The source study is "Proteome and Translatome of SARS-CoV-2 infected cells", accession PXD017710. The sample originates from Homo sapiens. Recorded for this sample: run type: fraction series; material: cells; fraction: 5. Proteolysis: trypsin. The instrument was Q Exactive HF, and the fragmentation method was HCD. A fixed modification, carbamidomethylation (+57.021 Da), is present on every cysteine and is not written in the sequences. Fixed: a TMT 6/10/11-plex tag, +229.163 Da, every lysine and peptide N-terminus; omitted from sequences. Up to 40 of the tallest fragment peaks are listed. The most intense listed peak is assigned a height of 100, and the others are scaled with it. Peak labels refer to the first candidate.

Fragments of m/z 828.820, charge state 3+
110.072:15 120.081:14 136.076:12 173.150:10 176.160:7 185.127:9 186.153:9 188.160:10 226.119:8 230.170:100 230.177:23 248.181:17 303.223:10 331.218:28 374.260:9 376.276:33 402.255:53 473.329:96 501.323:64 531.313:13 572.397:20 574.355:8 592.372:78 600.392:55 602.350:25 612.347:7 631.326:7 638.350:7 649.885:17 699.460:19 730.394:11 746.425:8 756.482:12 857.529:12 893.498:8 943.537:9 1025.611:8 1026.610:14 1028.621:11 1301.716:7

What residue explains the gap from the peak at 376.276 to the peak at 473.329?
The match is proline (P): gap 97.053, residue mass 97.053.

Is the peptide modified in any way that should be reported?
The answer is no.

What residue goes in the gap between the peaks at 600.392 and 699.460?
A residue mass of 99.068, that of valine (V), matches the observed gap of 99.068.

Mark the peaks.
376.28 -> y1, 473.33 -> y2, 572.40 -> y3, 592.37 -> y8^2+, 649.89 -> y9^2+, 893.50 -> y14^2+, 331.22 -> b1, 402.26 -> b2, 501.32 -> b3, 600.39 -> b4, 699.46 -> b5, 756.48 -> b6, 857.53 -> b7, 1301.72 -> b11, 303.22 -> a1, 374.26 -> a2, 230.17 -> cleaved tag

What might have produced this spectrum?
- TAVVVGTITDDVRVQEVPK	99%

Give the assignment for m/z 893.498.
The peak at m/z 893.498 comes from y14^2+, that is, the last 14 residues (GTITDDVRVQEVPK), charge 2+.

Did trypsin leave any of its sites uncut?
The chain stayed uncut after R13, which makes 1.

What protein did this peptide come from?
Large ribosomal subunit protein eL18 (RPL18, Q07020), residues 79 to 97.